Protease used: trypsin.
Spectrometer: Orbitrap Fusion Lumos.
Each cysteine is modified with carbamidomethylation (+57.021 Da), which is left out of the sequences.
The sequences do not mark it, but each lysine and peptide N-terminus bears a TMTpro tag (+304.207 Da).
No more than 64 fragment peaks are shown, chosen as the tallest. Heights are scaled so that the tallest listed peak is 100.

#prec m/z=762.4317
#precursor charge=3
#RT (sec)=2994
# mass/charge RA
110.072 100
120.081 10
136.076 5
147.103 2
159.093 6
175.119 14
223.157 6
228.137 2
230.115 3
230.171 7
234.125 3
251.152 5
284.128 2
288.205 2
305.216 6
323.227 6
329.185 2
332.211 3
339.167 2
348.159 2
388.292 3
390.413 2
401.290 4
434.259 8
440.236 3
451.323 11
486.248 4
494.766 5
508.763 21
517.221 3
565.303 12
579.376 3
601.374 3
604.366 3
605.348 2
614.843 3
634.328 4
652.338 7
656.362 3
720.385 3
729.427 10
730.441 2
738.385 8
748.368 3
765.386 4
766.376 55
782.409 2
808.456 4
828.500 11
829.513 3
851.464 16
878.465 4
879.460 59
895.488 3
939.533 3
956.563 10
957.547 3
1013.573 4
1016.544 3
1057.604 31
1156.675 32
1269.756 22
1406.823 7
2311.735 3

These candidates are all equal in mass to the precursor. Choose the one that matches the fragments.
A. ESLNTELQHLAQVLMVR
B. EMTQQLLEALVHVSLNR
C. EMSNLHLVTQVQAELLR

C

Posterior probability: 99%
Assigned peaks: 110.072 imm. H | 879.460 b5 | 766.376 b4 | 1156.675 y10 | 1057.604 y9 | 1269.756 y11 | 508.763 b6²⁺ | 851.464 a5 | 175.119 y1 | 565.303 b2 | 828.500 y7 | 729.427 y6 | 956.563 y8 | 434.259 b1 | 738.385 a4 | 652.338 b3 | 1406.823 y12 | 305.216 tag ion | 223.157 int. LH-CO | 251.152 int. LH | 634.328 b3-H2O | 401.290 y3 | 878.465 b13²⁺ | 939.533 y8-NH3 | 601.374 y5 | 720.385 b10-H2O²⁺ | 748.368 b4-H2O | 614.843 b8²⁺ | 656.362 b9-H2O²⁺ | 230.115 int. TQ | 288.205 y2 | 228.137 int. NL | 329.185 int. VTQ